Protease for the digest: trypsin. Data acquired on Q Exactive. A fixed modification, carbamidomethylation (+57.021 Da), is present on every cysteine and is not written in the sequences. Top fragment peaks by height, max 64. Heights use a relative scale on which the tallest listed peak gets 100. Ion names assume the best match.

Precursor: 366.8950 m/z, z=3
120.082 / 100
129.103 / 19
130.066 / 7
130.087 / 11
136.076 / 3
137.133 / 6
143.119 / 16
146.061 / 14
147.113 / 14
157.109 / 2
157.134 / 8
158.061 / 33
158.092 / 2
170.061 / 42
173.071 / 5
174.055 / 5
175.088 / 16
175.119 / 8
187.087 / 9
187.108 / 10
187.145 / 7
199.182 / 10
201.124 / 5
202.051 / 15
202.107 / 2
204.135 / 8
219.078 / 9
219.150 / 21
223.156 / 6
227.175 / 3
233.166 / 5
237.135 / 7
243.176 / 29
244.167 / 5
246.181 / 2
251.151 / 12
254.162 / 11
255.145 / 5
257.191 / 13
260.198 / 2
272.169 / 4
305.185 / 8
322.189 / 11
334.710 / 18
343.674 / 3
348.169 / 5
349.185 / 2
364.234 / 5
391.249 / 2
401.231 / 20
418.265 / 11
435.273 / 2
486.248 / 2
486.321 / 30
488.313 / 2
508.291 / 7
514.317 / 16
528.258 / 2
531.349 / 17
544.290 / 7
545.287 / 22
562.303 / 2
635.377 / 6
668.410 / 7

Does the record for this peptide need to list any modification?
No, none.

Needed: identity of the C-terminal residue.
Lysine, K.

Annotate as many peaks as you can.
y1 at 147.113, y2 at 204.135, y3 at 305.185, y4 at 418.265, y5 at 531.349, y6 at 668.410, y6 2+ at 334.710, y7 2+ at 391.249, y1-H2O at 129.103, y1-NH3 at 130.087, y2-NH3 at 187.108, y4-NH3 2+ at 201.124, y5-NH3 at 514.317, a2 at 219.150, internal-ALH at 322.189, internal-LHI at 364.234, internal-ALHI at 435.273, imm F at 120.082

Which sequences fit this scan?
* FVALHILTGK [0.99]

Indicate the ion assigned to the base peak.
m/z 120.082 is labelled imm F, which refers to the immonium ion of phenylalanine.

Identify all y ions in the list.
y1, y2, y3, y4, y5, y6 and y7.

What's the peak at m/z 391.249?
The ion at m/z 391.249 is y7 2+, corresponding to the last 7 residues (LHILTGK), charge 2+.